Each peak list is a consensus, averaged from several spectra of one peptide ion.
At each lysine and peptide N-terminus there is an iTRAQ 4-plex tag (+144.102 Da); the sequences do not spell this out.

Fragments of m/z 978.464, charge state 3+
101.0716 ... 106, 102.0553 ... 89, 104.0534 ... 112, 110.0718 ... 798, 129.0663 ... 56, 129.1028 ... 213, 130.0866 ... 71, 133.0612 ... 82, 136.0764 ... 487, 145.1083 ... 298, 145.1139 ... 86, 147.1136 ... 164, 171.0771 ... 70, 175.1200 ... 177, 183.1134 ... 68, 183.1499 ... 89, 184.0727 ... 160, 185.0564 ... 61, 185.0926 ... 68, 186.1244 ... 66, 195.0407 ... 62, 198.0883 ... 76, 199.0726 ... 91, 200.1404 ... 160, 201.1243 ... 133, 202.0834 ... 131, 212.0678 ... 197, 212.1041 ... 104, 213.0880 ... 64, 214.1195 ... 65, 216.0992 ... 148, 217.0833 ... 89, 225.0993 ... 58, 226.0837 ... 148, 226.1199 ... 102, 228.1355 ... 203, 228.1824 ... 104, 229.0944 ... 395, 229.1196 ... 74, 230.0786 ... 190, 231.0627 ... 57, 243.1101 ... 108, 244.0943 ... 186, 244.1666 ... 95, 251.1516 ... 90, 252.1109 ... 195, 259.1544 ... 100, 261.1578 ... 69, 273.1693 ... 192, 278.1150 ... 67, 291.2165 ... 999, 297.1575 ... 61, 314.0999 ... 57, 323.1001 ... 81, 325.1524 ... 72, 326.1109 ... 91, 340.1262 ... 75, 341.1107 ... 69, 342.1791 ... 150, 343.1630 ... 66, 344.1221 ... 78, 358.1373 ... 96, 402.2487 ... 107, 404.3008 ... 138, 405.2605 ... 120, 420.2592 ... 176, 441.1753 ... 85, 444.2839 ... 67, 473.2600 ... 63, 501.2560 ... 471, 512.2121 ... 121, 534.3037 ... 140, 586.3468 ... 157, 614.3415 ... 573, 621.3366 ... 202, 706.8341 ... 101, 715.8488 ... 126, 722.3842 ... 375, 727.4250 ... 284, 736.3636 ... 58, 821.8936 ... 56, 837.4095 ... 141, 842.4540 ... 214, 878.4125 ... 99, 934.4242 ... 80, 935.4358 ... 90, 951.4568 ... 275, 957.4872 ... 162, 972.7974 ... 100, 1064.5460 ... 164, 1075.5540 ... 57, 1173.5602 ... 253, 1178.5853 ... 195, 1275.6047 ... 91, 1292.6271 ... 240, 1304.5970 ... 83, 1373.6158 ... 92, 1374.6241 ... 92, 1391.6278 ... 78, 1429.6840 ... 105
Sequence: QNNILDDTDMSIHNNLNDTSNEK 0.99
PTMs: only the fixed ones
Residues whose order the peaks leave open: T8-D9
What each peak is: y1 (291.2165); y2 (420.2592); y3 (534.3037); y4 (621.3366); y5 (722.3842); y6 (837.4095); y7 (951.4568); y8 (1064.5460); y9 (1178.5853); y10 (1292.6271); y11 (1429.6840); b1 (273.1693); b3 (501.2560); b4 (614.3415); b5 (727.4250); b6 (842.4540); b7 (957.4872); b9 (1173.5602); b10 (1304.5970); b11 (1391.6278); b14++ (878.4125); b15++ (935.4358); y2-H2O (402.2487); y7-NH3 (934.4242); y10-NH3 (1275.6047); y11-NH3++ (706.8341); b11-H2O (1373.6158); a3 (473.2600); a4 (586.3468); precursor-NH3+++ (972.7974); internal SI-H2O (183.1134); internal SN-H2O (184.0727); internal DT-H2O (199.0726); internal NI-CO (200.1404); internal SI (201.1243); internal SN (202.0834); internal NE-CO (216.0992); internal DT (217.0833); internal NE-H2O (226.0837); internal NI (228.1355); internal NN (229.0944); internal LD (229.1196); internal ND (230.0786); internal DD (231.0627); internal NE (244.0943); internal IH (251.1516); internal HN (252.1109); internal NNI (342.1791); internal LND (343.1630); Imm-Q (101.0716); Imm-E (102.0553); Imm-M (104.0534); Imm-H (110.0718); whole tag (145.1083); b11-H2O 13C (1374.6241)

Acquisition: The material is from Plasmodium falciparum. Frag. method: HCD.